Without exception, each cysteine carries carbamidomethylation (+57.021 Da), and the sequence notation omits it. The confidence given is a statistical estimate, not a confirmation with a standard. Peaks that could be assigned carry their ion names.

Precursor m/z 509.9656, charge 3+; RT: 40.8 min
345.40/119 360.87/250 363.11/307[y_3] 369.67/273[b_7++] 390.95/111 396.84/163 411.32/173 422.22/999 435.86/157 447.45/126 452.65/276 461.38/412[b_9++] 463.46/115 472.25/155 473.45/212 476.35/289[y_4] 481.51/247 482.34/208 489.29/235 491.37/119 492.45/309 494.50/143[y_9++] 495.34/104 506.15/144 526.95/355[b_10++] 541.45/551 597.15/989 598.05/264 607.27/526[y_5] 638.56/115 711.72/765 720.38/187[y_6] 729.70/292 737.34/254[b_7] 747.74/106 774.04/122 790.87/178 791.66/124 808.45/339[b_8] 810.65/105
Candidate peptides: {"KELGIPVAIMLDTK": 0.99}
Calculated mass: 1526.8742 Da | Error: +0.5 ppm | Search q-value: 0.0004 | Protein: Pyruvate kinase (pyk, A0A5D0WHD3) | Position in protein: 55-68 | Measured neutral mass: 1526.875 Da | Stretches of unproven order: K1-I5, P6-V7, D12-K14

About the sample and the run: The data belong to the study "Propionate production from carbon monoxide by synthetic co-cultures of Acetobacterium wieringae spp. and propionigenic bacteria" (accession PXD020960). Species listed for the study: Acetobacterium wieringae and Anaerotignum neopropionicum DSM 3847. The study asks how a synthetic co-culture of the carboxydotrophic acetogen Acetobacterium wieringae strain JM and the propionigenic Anaerotignum neopropionicum converts carbon monoxide into propionate. Co-cultures grown on CO with acetate were sampled for proteomics at the acetogenic phase (day 4) and at later propionigenic phases (days 11 and 15); gel lanes were cut into slices and measured separately. Recorded for this sample: strain: Acetobacterium wieringae strain JM + Anaerotignum neopropionicum DSM 3847; material: cell pellet; treatment: carbon monoxide with 20 mM acetate; medium: basal medium with 1 mM formate, 0.1 g/L yeast extract, 20 mM acetate, CO/N2/CO2 (50:30:20) headspace; time: day 15; extract: SDS lysate, in-gel trypsin digest; fraction: gel slice 1. Proteolytic enzyme: trypsin. Spectra were acquired by CID fragmentation; the instrument was LTQ Orbitrap. Low-resolution MS/MS; allow 0.5 m/z on fragment masses.